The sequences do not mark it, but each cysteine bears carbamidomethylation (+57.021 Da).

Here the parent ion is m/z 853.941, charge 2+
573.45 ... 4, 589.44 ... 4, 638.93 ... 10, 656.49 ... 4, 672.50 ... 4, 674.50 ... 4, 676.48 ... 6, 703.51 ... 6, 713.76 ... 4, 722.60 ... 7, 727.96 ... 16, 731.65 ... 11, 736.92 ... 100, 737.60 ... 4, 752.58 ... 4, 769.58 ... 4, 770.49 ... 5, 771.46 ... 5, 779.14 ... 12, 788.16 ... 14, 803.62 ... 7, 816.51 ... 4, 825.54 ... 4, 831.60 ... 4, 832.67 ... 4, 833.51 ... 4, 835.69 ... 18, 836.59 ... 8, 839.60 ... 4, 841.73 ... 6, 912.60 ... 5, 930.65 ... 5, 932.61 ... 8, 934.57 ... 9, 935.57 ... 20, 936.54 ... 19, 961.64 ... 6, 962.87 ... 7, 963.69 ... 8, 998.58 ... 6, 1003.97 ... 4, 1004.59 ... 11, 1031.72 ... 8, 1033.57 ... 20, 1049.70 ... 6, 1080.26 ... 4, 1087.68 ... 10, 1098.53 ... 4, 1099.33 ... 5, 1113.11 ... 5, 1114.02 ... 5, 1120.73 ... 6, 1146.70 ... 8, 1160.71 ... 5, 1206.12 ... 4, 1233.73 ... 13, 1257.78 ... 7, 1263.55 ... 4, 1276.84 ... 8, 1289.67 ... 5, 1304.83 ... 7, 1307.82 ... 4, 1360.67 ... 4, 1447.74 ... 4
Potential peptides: no peptide assigned
Precursor neutral mass: 1705.867 Da

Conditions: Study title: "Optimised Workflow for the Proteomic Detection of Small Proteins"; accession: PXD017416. Organism(s): Bacillus subtilis subsp. subtilis str. 168. Sample details: strain: 168 trp+; material: cells (intracellular proteins); extract: Lys-C digest; method: LTQ Orbitrap Elite, CID. How were the ions fragmented? By CID. Expect fragment mass errors of up to 0.5 m/z.